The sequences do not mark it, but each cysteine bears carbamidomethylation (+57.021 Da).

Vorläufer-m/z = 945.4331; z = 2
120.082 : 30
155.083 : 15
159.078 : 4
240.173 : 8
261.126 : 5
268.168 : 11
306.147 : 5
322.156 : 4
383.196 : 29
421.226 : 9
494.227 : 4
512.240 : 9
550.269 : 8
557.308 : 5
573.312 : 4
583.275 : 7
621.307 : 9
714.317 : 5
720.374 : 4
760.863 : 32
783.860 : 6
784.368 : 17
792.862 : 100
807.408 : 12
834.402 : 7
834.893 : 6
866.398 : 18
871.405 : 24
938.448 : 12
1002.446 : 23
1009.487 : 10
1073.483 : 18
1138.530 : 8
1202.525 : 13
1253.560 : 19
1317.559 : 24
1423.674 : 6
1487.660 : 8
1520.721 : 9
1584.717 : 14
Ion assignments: 322.156 -> y2, 421.226 -> y3, 550.269 -> y4, 621.307 -> y5, 784.368 -> y6, 871.405 -> y7, 1002.446 -> y8, 1073.483 -> y9, 1202.525 -> y10, 1317.559 -> y11, 1487.660 -> y13, 1584.717 -> y14, 792.862 -> y14++, 866.398 -> y15++, 159.078 -> b2, 306.147 -> b3, 573.312 -> b6, 557.308 -> y5-CH4SO, 720.374 -> y6-CH4SO, 807.408 -> y7-CH4SO, 938.448 -> y8-CH4SO, 1009.487 -> y9-CH4SO, 1138.530 -> y10-CH4SO, 1253.560 -> y11-CH4SO, 1520.721 -> y14-CH4SO, 760.863 -> y14-CH4SO++, 783.860 -> y14-H2O++, 834.402 -> y15-CH4SO++, 155.083 -> internal PG, 268.168 -> internal PGI, 383.196 -> internal PGID, 512.240 -> internal PGIDE, 583.275 -> internal PGIDEA, 120.082 -> imm(F)
Leading candidate: SAFPGIDEAMSYAEVM(+15.99)R
Assignment confidence: confident
Mass error: +9.6 ppm
Bonds covered: 13 of 16
Species: Homo sapiens
Precursor neutral mass: 1888.852 Da

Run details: Biological source: Homo sapiens. Fragmentation: HCD.